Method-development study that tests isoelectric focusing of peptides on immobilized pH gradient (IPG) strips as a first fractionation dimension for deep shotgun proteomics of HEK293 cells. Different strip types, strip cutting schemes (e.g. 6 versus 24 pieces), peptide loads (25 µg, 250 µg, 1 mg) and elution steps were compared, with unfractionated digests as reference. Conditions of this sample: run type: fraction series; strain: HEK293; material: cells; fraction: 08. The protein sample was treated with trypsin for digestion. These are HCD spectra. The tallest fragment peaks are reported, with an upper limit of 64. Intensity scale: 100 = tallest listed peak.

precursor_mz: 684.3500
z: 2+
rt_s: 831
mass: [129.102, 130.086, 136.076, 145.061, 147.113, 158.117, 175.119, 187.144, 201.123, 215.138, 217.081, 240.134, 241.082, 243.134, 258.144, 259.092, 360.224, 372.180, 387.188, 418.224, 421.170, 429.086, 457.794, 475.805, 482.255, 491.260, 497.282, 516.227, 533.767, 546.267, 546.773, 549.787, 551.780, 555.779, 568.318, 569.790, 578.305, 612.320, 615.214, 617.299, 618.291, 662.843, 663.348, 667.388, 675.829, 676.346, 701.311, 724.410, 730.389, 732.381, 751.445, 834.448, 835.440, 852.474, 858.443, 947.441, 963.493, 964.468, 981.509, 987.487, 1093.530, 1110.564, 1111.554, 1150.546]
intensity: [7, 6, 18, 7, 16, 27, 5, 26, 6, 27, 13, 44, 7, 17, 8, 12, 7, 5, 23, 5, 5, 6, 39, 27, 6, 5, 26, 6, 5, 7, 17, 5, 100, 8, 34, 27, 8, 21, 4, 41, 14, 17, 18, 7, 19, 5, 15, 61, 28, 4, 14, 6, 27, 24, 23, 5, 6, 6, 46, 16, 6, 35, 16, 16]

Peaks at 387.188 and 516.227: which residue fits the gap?
Taking the difference yields 129.039, in agreement with glutamate (E), residue mass 129.043.

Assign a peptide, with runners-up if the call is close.
[Carbamyl]-TLEEQGVAHNVK
Probability: 99%

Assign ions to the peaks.
147.113 = y1 | 360.224 = y3 | 497.282 = y4 | 568.318 = y5 | 667.388 = y6 | 724.410 = y7 | 852.474 = y8 | 981.509 = y9 | 491.260 = y9++ | 1110.564 = y10 | 555.779 = y10++ | 612.320 = y11++ | 145.061 = b1 | 258.144 = b2 | 387.188 = b3 | 516.227 = b4 | 701.311 = b6 | 129.102 = y1-H2O | 130.086 = y1-NH3 | 835.440 = y8-NH3 | 418.224 = y8-NH3++ | 963.493 = y9-H2O | 482.255 = y9-H2O++ | 1093.530 = y10-NH3 | 546.773 = y10-H2O++ | 240.134 = b2-H2O | 675.829 = p-NH3++ | 215.138 = internal LE-CO | 241.082 = internal EE-H2O | 243.134 = internal LE | 259.092 = internal EE

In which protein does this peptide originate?
NEDD8 ultimate buster 1 (NUB1, Q9Y5A7), residues 141 to 152.